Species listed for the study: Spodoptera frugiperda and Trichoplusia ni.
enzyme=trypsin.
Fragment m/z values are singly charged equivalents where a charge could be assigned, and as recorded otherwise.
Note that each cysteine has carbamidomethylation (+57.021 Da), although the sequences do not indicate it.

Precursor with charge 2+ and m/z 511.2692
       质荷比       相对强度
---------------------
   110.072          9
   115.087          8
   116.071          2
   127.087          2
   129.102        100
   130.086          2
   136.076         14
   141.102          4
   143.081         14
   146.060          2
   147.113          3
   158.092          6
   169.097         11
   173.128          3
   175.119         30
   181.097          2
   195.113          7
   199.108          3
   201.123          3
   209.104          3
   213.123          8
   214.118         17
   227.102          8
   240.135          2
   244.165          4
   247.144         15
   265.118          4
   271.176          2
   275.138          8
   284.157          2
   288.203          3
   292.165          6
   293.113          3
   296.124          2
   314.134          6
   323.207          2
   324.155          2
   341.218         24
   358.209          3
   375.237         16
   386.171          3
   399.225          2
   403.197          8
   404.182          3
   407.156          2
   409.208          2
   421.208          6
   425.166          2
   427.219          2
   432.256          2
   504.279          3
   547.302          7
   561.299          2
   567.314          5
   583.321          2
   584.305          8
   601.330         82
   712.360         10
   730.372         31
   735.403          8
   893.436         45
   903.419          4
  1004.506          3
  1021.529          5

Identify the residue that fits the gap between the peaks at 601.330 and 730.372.
The spacing comes out at 129.042. That corresponds to glutamate (E), residue mass 129.043.

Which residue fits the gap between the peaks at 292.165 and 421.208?
They sit 129.043 apart, and that matches glutamate (E) (residue mass 129.043).

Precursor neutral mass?
A neutral mass of 1020.524 Da follows from (m/z − 1.00728) × 2.

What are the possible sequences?
KYEPESIR [secure]

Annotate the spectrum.
601.33 is y5, 893.44 is y7, 730.37 is y6, 175.12 is y1, 375.24 is y3, 136.08 is immonium Y, 712.36 is y6-H2O, 403.20 is b3-H2O, 275.14 is b2-NH3, 584.31 is y5-NH3, 227.10 is int. EP, 292.17 is b2, 421.21 is b3, 158.09 is y1-NH3, 314.13 is int. PES, 1021.53 is precursor, 265.12 is int. YE-CO, 199.11 is int. EP-CO, 504.28 is y4, 358.21 is y3-NH3, 201.12 is int. SI, 288.20 is y2, 293.11 is int. YE, 404.18 is b3-NH3, 173.13 is int. SI-CO, 271.18 is y2-NH3, 296.12 is int. PES-H2O, 583.32 is y5-H2O, 427.22 is int. PESI, 324.16 is b5++

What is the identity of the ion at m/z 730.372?
mz=730.372; ion=y6; description=the last 6 residues (EPESIR), charge 1+

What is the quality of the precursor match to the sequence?
The m/z should be 511.2693 in theory, so the error is -0.2 ppm.